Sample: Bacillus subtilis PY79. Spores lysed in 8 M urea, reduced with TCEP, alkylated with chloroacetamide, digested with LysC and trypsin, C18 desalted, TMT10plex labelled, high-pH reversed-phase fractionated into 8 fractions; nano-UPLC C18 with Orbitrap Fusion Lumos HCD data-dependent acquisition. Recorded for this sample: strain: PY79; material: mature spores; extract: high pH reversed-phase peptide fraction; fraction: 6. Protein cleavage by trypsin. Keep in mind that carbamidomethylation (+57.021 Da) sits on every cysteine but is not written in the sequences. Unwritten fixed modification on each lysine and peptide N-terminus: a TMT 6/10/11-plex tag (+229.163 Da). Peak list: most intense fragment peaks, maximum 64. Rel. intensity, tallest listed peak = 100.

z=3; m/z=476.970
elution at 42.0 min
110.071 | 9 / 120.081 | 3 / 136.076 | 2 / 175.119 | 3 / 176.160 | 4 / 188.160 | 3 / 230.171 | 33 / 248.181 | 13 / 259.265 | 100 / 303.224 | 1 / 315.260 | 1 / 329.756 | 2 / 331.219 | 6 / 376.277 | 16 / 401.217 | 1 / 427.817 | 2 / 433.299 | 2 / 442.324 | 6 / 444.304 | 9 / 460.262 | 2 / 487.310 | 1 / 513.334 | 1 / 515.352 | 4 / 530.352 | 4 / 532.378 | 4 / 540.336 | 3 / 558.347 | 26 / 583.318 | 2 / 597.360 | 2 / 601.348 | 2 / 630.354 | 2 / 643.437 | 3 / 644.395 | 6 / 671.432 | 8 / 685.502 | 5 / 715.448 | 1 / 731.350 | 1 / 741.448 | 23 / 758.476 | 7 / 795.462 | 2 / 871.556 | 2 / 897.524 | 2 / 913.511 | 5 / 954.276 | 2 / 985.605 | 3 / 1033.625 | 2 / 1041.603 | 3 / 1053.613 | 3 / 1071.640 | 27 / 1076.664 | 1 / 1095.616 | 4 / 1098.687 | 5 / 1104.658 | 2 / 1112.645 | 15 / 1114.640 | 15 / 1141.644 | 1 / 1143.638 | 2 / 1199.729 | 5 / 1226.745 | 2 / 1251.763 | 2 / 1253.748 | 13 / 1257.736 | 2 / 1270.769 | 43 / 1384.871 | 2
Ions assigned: 376.277: y1 +K; 532.378: y2 +R; 758.476: y4 +PE; 871.556: y5 +L; 985.605: y6 +N; 1098.687: y7 +L; 331.219: b1 +T; 444.304: b2 +L; 558.347: b3 +N; 671.432: b4 +L; 897.524: b6 +PE; 515.352: y2-NH3; 644.395: y3-NH3; 741.448: y4-NH3; 540.336: b3-H2O; 303.224: a1; 530.352: a3; 643.437: a4; 230.171: intact tag
Possible identities:
1) TLNLPERK | 0.99
Modifications: only the fixed ones
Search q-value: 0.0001
Protein match: Multidrug-efflux transporter 2 regulator (bltR, P39842)
Taxon: Bacillus subtilis
Order taken from the database: P5-E6